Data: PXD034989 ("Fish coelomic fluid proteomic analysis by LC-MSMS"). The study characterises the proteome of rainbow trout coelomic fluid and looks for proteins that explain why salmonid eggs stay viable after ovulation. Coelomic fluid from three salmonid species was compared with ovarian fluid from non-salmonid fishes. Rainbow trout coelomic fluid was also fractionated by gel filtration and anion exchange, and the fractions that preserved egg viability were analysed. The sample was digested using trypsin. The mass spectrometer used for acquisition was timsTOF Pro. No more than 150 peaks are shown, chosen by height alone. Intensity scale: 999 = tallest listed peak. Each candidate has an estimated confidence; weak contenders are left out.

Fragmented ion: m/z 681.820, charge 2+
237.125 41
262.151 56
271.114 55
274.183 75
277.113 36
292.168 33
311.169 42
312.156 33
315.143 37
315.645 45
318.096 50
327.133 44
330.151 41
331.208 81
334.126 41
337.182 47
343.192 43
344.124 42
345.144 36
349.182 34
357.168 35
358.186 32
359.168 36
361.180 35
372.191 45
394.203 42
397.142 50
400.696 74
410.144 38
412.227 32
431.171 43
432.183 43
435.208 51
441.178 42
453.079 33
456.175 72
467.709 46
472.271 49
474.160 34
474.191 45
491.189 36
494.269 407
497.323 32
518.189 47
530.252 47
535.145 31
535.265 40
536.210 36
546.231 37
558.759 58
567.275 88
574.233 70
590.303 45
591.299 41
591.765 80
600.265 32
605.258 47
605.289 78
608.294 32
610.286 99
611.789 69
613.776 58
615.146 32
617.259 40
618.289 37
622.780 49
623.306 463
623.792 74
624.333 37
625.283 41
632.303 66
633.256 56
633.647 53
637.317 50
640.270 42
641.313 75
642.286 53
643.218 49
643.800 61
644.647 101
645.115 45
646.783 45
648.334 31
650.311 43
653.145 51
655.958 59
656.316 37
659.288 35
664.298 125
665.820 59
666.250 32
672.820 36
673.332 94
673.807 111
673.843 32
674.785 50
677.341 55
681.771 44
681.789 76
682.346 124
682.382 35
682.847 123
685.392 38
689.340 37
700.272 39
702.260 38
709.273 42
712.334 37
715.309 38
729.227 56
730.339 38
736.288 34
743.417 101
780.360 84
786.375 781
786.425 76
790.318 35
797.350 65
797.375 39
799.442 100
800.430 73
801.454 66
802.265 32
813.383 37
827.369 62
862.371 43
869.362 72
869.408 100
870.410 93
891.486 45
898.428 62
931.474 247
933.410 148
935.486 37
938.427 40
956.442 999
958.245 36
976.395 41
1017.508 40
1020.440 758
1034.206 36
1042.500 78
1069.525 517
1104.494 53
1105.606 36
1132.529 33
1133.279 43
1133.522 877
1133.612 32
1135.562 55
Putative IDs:
1. TQLSM[Oxidation]YEYGVR [confident]
Modified residues: oxidation on M5
Molecular formula: C59H91N15O20S
Theoretical neutral mass: 1361.6286 Da
Share of listed intensity explained: 47%
From protein: Galectin-3-binding protein A-like (LOC113047550, A0A6P6JXY7)
Measured neutral mass: 1361.625 Da
Residues the ladder does not order: T1-Q2, V10-R11
Annotated peaks:
- 274.183: y(2)
- 312.156: y(5)(2+)
- 331.208: y(3)
- 343.192: b(3)
- 456.175: int. YEY
- 494.269: y(4)
- 535.265: y(9)-64(2+)
- 558.759: y(9)-17(2+)
- 567.275: y(9)(2+)
- 605.289: y(5)-18
- 622.780: y(10)-17(2+)
- 623.306: y(5)
- 672.820: precursor-18(2+)
- 786.375: y(6)
- 869.362: b(7)
- 869.408: y(7)-64
- 870.410: y(7)-64 isotope
- 933.410: y(7)
- 956.442: y(8)-64
- 1020.440: y(8)
- 1069.525: y(9)-64
- 1133.522: y(9)